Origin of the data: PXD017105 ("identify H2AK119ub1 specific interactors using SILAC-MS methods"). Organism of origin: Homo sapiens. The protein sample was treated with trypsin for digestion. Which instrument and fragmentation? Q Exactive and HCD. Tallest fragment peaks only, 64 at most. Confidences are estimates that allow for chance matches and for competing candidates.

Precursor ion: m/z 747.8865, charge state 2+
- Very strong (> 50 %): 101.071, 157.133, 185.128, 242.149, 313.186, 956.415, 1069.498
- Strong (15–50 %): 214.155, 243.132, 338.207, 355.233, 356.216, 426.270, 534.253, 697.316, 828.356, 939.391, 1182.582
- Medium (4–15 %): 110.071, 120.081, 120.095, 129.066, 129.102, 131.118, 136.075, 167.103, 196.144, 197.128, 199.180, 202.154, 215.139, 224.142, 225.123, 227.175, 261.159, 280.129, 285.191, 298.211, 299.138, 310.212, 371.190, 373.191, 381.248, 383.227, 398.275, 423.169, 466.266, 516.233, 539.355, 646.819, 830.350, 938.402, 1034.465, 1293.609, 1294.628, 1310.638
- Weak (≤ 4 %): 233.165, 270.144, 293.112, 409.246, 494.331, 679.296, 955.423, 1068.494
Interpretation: ALQLLQMYYEGR[Label:13C(6)15N(4)] (secure)
Modified residues: a heavy SILAC label on R12
Mass error: +0.6 ppm
Intensity explained: 79%
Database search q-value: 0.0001
Species: Homo sapiens
Order not shown by the fragments: A1-L2
Labelled peaks:
242.149  y2
371.190  y3
534.253  y4
697.316  y5
828.356  y6
956.415  y7
1069.498  y8
1182.582  y9
185.128  b2
313.186  b3
426.270  b4
539.355  b5
1310.638  b11
225.123  y2-NH3
938.402  y7-H2O
939.391  y7-NH3
646.819  y10-H2O 2+
409.246  b4-NH3
1293.609  b11-NH3
157.133  a2
285.191  a3
398.275  a4
199.180  LL-CO internal
227.175  LL internal
293.112  YE internal
355.233  LQL internal
373.191  LQM internal
423.169  QMY internal
101.071  Q immonium
136.075  Y immonium